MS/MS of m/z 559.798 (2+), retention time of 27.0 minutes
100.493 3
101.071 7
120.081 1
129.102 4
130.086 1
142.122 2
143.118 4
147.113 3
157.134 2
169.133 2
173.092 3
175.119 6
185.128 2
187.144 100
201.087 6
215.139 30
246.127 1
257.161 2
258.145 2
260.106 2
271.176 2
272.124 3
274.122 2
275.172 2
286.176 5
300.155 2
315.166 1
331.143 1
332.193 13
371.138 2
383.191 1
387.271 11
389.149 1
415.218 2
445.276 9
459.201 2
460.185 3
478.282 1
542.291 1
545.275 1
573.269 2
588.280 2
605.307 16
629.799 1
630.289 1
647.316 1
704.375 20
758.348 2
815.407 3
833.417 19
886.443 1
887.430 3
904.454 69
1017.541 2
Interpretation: TLAEVC(cam)LGQK, firm, 99%
Chemical formula: C47H83N13O16S
Theoretical neutral mass: 1117.5801 Da
Share of listed intensity explained: 88%
Bonds covered: 9 of 9
Peak identities:
* 147.113 = y1+
* 275.172 = y2+
* 332.193 = y3+
* 445.276 = y4+
* 605.307 = y5+
* 704.375 = y6+
* 833.417 = y7+
* 904.454 = y8+
* 1017.541 = y9+
* 215.139 = b2+
* 286.176 = b3+
* 415.218 = b4+
* 129.102 = y1-H2O+
* 130.086 = y1-NH3+
* 257.161 = y2-H2O+
* 258.145 = y2-NH3+
* 315.166 = y3-NH3+
* 588.280 = y5-NH3+
* 815.407 = y7-H2O+
* 886.443 = y8-H2O+
* 887.430 = y8-NH3+
* 187.144 = a2+
* 157.134 = internal-LA-CO
* 173.092 = internal-AE-CO
* 185.128 = internal-LA
* 201.087 = internal-AE
* 246.127 = internal-C(cam)L-CO
* 260.106 = internal-VC(cam)
* 274.122 = internal-C(cam)L
* 300.155 = internal-AEV
* 331.143 = internal-C(cam)LG
* 371.138 = internal-EVC(cam)-H2O
* 389.149 = internal-EVC(cam)
* 459.201 = internal-C(cam)LGQ
* 460.185 = internal-AEVC(cam)
* 101.071 = Imm-Q

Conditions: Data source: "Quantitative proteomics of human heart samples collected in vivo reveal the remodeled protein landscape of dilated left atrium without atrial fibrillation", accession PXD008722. Material from Homo sapiens was analysed. Sample conditions: material: right atrium biopsy; clinical group: mitral valve regurgitation; fraction: 7. Enzyme: trypsin. Setup: Q Exactive, HCD.